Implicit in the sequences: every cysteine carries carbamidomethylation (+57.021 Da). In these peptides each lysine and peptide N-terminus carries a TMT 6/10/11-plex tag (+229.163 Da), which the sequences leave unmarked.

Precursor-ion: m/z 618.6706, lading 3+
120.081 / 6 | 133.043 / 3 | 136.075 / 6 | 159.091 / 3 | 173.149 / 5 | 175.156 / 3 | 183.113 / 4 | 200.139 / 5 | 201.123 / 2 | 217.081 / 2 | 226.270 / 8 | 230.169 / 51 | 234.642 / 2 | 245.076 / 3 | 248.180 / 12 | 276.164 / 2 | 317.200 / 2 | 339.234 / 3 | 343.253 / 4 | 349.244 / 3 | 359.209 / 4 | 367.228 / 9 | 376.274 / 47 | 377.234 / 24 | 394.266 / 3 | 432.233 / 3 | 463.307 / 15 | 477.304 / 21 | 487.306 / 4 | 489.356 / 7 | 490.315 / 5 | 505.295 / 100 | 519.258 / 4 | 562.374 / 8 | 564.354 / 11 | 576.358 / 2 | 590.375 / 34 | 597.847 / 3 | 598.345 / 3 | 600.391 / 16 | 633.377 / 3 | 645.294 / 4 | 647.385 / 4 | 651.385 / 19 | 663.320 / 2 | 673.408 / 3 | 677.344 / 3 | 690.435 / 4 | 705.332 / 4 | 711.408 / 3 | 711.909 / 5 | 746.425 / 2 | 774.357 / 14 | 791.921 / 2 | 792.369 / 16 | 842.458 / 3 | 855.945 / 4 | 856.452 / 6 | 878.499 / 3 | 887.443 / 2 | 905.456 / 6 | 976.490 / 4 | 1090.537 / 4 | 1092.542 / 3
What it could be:
* SDSWSLANLSSTK (prob. 98%)
PTMs: only the fixed ones
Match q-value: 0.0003
Protein: Rabankyrin-5 (ANKFY1, Q9P2R3)
Position in protein: 90-102
Taxon: Homo sapiens
Stretches of unproven order: S11-T12
Explained peaks:
159.091	immonium W
230.169	whole tag
317.200	b1
376.274	y1
432.233	b2
519.258	b3
564.354	y3
633.377	y4-18
651.385	y4
677.344	a4
705.332	b4
774.357	b5-18
792.369	b5
878.499	y6
887.443	b6-18
905.456	b6
976.490	b7
1090.537	b8

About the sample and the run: Species sampled: Homo sapiens. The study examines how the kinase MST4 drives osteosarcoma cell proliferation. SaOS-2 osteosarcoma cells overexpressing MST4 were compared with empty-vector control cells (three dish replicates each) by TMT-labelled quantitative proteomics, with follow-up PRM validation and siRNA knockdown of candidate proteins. Recorded for this sample: strain: SaOS-2; material: osteosarcoma cells; tmt mix: MST4 overexpression and empty vector control, three replicates each. The proteins underwent trypsin digestion. Precursors were fragmented using HCD; instrument: Orbitrap Fusion.